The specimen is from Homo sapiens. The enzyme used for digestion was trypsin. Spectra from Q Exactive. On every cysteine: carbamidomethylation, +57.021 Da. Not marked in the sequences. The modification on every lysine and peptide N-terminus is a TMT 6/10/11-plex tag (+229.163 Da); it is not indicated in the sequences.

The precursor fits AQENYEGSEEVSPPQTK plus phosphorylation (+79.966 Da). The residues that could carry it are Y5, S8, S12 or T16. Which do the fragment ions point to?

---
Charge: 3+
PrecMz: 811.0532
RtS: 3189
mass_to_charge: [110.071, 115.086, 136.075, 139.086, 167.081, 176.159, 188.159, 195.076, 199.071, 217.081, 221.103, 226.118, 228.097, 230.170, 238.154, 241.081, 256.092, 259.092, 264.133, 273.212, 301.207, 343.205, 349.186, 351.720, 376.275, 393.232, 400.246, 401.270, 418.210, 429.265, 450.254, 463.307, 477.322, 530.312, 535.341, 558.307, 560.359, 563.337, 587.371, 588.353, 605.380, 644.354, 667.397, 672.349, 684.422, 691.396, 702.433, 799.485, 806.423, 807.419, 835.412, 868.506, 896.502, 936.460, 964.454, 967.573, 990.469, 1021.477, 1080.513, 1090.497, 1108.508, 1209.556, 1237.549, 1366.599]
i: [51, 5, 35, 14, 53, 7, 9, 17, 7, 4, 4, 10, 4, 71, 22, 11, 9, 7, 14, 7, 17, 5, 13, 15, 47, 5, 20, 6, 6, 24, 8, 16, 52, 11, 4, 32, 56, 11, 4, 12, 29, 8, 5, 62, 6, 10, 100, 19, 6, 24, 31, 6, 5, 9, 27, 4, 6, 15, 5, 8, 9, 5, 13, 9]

The assignment to S12 agrees with b8 at 1108.508, b9 at 1237.549 and b10 at 1366.599, while the assignment to S8 does not. The fragment evidence, y2 at 477.322, y3 at 605.380 and y4 at 702.433, agrees with S12 but not with T16. The observation of b5 at 835.412, b6 at 964.454 and b7 at 1021.477 is consistent with S12 and inconsistent with Y5. The modification lies on S12, hence AQENYEGSEEVS[Phospho]PPQTK.

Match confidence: 99%
Fragment matches:
- y1, 376.275
- y2, 477.322
- y3, 605.380
- y4, 702.433
- y4++, 351.720
- y5, 799.485
- y5++, 400.246
- b1, 301.207
- b2, 429.265
- b3, 558.307
- b4, 672.349
- b5, 835.412
- b6, 964.454
- b7, 1021.477
- b8, 1108.508
- b9, 1237.549
- b10, 1366.599
- y3-H2O, 587.371
- y3-NH3, 588.353
- y4-H2O, 684.422
- y4-NH3++, 343.205
- y6-H3PO4, 868.506
- y7-H3PO4, 967.573
- b8-H2O, 1090.497
- a1, 273.212
- a2, 401.270
- a3, 530.312
- a4, 644.354
- a5, 807.419
- a6, 936.460
- a8, 1080.513
- a9, 1209.556
- int SE-H2O, 199.071
- int SE, 217.081
- int PQ, 226.118
- int EE-H2O, 241.081
- int EE, 259.092
- imm Y, 136.075
- whole tag, 230.170